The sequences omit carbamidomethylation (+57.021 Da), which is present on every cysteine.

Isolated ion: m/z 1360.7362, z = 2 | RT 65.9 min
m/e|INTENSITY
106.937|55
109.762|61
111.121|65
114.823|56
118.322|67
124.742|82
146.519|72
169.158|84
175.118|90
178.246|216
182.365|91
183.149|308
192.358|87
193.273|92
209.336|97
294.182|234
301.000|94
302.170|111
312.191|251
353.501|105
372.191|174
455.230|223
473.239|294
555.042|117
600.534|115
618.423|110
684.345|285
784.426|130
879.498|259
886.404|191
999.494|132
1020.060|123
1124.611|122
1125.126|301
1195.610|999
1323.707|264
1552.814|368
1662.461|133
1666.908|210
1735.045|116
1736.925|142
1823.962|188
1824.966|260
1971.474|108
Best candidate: (pyro)-EFITPITLSALTQKPVISDFFSQR
ID confidence: 70%
Next best: another sequence or form, probability 30%
Observed mass: 2719.458 Da
Assigned peaks:
  175.118 y1
  294.182 internal-ITP-H2O
  302.170 internal-TLS
  312.191 internal-ITP
  372.191 b3
  455.230 b4-H2O
  473.239 b4
  684.345 y5
  784.426 b7
  879.498 b8-H2O
  886.404 y7
  999.494 y8
  1124.611 y20++
  1195.610 y10
  1323.707 y11
  1552.814 y13
  1736.925 y15
  1823.962 y16
  1824.966 y16 isotope

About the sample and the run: Source species: Prevotella intermedia ATCC 25611 = DSM 20706. Sample details: strain: ATCC 25611; medium: brain-heart infusion and tryptic soy broth with hemin, vitamin K and cysteine; time: 24 h growth. Protease used: trypsin. Tandem mass spectra were obtained on Orbitrap Fusion Lumos.